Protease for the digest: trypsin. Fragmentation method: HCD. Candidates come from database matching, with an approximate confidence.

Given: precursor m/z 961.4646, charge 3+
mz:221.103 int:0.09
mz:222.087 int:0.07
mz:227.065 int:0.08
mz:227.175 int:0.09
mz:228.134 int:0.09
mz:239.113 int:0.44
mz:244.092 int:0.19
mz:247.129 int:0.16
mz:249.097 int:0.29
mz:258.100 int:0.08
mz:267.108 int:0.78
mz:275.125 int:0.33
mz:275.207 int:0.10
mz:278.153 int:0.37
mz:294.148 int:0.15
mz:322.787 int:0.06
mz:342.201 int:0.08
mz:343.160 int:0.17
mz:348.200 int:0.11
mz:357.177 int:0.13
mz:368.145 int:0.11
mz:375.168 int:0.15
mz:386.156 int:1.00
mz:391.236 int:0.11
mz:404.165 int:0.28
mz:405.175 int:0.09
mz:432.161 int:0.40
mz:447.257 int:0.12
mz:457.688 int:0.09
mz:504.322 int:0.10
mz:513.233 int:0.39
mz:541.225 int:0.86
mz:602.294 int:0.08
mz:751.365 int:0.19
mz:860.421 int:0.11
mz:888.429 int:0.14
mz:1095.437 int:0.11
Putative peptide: HEHHPLHGQVMDEQTM(ox)VQDILLMK - possible, 60% or HEHHPLHGQVM(ox)DEQTMVQDILLMK - unlikely, 30%
The fragments leave the site open.
Measured neutral mass: 2881.372 Da
Annotated peaks (first sequence):
227.175: internal-IL
228.134: internal-QV
239.113: a2
244.092: internal-QD
247.129: internal-HH-CO
249.097: b2-H2O
267.108: b2
275.125: internal-HH
278.153: y2
342.201: internal-DIL
343.160: internal-VQD
348.200: internal-HPL
357.177: internal-QDI
375.168: internal-M(ox)VQ
386.156: b3-H2O
391.236: y3
404.165: b3
504.322: y4
513.233: a4
541.225: b4
751.365: b6
860.421: a7
888.429: b7